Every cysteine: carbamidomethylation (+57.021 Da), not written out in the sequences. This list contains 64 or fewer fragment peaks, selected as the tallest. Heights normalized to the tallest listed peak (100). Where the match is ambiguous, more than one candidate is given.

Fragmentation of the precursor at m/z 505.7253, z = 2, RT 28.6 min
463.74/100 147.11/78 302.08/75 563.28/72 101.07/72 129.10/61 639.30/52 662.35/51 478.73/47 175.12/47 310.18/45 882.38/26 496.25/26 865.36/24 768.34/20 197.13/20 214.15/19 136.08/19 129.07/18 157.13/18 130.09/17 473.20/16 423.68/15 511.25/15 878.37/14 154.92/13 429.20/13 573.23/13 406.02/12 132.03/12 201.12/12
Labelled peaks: 101.07 [a2+], 129.07 [b2+], 129.10 [y1-H2O+], 130.09 [y1-NH3+], 136.08 [immonium Y], 147.11 [y1+], 310.18 [y2+], 639.30 [y5+], 768.34 [y6+], 865.36 [y7-NH3+], 882.38 [y7+]
Best candidate: GANEDDVYK 99%
Mods: none; Share of listed intensity explained: 41%; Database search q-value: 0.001; From protein: Phosphate acetyltransferase (BSQ49_03225, A0A3Q8CCL4); Precursor neutral mass: 1009.436 Da; Residues whose order the peaks leave open: G1-A2, D5-V7

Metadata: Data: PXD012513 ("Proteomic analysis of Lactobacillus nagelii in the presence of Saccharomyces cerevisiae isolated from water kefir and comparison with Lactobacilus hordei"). Conditions of this sample: organism: Liquorilactobacillus hordei; strain: TMW 1.1822; material: whole culture cells; treatment: none (single culture); time: 10 hour; medium: water kefir medium. Proteolysis was carried out with trypsin. Fragmentation: HCD; instrument: Q Exactive HF.